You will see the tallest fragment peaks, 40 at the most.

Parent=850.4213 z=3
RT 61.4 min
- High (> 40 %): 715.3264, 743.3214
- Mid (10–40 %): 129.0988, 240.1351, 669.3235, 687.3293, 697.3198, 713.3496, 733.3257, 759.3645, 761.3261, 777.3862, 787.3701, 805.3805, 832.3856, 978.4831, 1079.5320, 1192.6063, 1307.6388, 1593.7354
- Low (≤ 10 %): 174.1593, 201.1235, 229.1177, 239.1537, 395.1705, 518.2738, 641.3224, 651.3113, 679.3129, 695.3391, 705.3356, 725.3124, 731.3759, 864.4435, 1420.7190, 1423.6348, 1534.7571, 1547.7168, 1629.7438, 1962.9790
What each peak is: y4 518.2738; y7 +FAQ 864.4435; y8 +N 978.4831; y9 +T 1079.5320; y10 +L 1192.6063; y11 +D 1307.6388; y12 +I 1420.7190; y13 +N 1534.7571; y17 1962.9790; y13-NH3²⁺ 759.3645; b3-H2O 240.1351
Rank 1: GTVESLEGLENIDLTNFAQSHFK, 90%
Molecular formula: C112H173N29O39; Monoisotopic mass: 2548.2445 Da; Mass error: -1.0 ppm; Explained intensity: 25%; Neutral mass: 2548.242 Da; Stretches of unproven order: G1-L6, E7-E10, F17-Q19, S20-K23

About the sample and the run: The digest was prepared with trypsin.